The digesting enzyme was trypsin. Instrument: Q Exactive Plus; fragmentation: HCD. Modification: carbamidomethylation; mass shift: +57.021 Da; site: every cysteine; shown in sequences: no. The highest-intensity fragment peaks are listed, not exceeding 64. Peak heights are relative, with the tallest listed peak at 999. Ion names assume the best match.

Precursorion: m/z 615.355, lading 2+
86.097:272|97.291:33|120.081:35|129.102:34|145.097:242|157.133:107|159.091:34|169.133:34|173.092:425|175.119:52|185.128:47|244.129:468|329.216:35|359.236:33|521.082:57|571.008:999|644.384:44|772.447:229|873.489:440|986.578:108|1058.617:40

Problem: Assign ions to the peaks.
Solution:
- y1 +R, 175.119
- y3 +AL, 359.236
- y5 +WV, 644.384
- y7 +GA, 772.447
- y8 +T, 873.489
- y9 +I, 986.578
- b2 +TA, 173.092
- b3 +A, 244.129
- a2, 145.097
- internal AI-CO, 157.133
- internal AI, 185.128
- L/I immonium, 86.097
- W immonium, 159.091

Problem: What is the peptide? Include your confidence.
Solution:
- TAAITGAWVALR	confident, 99%

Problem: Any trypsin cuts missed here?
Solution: No, none.

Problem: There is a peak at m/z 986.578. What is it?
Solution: The peak at m/z 986.578 comes from y9, that is, the last 9 residues (ITGAWVALR), charge 1+.